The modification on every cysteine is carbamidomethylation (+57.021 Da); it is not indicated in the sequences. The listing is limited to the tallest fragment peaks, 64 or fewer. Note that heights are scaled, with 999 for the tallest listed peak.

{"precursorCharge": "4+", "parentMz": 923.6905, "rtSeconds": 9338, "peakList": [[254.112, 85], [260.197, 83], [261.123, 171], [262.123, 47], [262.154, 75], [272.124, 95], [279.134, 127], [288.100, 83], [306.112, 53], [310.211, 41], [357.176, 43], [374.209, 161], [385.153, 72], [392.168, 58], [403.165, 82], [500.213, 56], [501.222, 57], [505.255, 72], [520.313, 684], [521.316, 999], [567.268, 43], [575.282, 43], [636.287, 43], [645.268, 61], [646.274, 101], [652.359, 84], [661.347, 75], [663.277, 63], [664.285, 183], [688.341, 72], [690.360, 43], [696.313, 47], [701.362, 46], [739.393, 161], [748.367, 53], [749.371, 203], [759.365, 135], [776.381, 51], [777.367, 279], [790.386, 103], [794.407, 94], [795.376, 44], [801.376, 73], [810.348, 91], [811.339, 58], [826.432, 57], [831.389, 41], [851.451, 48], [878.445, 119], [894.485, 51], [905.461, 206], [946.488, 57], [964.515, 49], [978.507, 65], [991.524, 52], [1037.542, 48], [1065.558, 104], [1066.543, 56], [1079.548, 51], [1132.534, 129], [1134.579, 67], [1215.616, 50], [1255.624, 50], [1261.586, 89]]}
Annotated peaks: 392.168 (y3 +CGR) | 505.255 (y4 +I) | 661.347 (y6 +GV) | 790.386 (y7 +E) | 946.488 (y9 +GV) | 1132.534 (y11 +GE) | 1261.586 (y12 +E) | 306.112 (b3 +SMS) | 288.100 (b3-H2O)
First choice: SMSIPVIASGGLSNMADIDQLCAVEGEGVEGVICGR (0.60)
Neutral mass: 3690.733 Da

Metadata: Taxon: Cupriavidus metallidurans CH34. Sample details: medium: Tris-buffered mineral salt medium with sodium gluconate. Proteins were digested with trypsin. Precursors were fragmented using HCD; instrument: Orbitrap Exploris 480.